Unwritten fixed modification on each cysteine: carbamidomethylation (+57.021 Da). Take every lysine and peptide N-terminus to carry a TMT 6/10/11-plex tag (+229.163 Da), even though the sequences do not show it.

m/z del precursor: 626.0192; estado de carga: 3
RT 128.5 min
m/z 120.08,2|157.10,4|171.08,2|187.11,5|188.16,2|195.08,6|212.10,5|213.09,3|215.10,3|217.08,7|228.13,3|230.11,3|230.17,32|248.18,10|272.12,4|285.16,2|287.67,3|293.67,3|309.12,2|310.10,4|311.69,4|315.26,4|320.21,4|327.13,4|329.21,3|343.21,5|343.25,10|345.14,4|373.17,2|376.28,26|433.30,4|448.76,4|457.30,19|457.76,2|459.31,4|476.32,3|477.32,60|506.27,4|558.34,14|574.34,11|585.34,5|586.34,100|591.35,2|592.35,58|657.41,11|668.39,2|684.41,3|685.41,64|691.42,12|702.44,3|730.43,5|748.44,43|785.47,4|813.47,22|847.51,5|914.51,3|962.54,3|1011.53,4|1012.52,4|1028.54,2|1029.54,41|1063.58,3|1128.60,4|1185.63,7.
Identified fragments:
| m/z | ion |
|---|---|
| 376.28 | y1 |
| 477.32 | y2 |
| 592.35 | y3 |
| 691.42 | y4 |
| 748.44 | y5 |
| 847.51 | y6 |
| 962.54 | y7 |
| 1063.58 | y8 |
| 343.25 | b1 |
| 457.30 | b2 |
| 586.34 | b3 |
| 685.41 | b4 |
| 813.47 | b5 |
| 914.51 | b6 |
| 1029.54 | b7 |
| 1128.60 | b8 |
| 1185.63 | b9 |
| 459.31 | y2-H2O |
| 574.34 | y3-H2O |
| 287.67 | y3-H2O++ |
| 730.43 | y5-H2O |
| 668.39 | b4-NH3 |
| 1011.53 | b7-H2O |
| 1012.52 | b7-NH3 |
| 315.26 | a1 |
| 558.34 | a3 |
| 657.41 | a4 |
| 785.47 | a5 |
| 157.10 | internal VG |
| 187.11 | internal DV-CO |
| 212.10 | internal QT-H2O |
| 215.10 | internal DV |
| 217.08 | internal TD |
| 228.13 | internal VQ |
| 230.11 | internal QT |
| 272.12 | internal DVG |
| 327.13 | internal QTD-H2O |
| 345.14 | internal QTD |
| 373.17 | internal TDVG |
| 230.17 | tag ion |
Proposed peptides: {"INEVQTDVGVDTK": "99%"}
Backbone bonds with an ion: 12 of 12 | Neutral mass: 1875.036 Da | Order not shown by the fragments: none

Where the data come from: Material from Homo sapiens was analysed. Sample conditions: material: lung tissue; clinical group: never-smoker lung adenocarcinoma without EGFR or ALK alteration; extract: tryptic peptides, high-pH reversed-phase fraction, global proteome; fraction: 4. Proteins were subjected to digestion with trypsin. Precursors were fragmented using HCD; instrument: Q Exactive.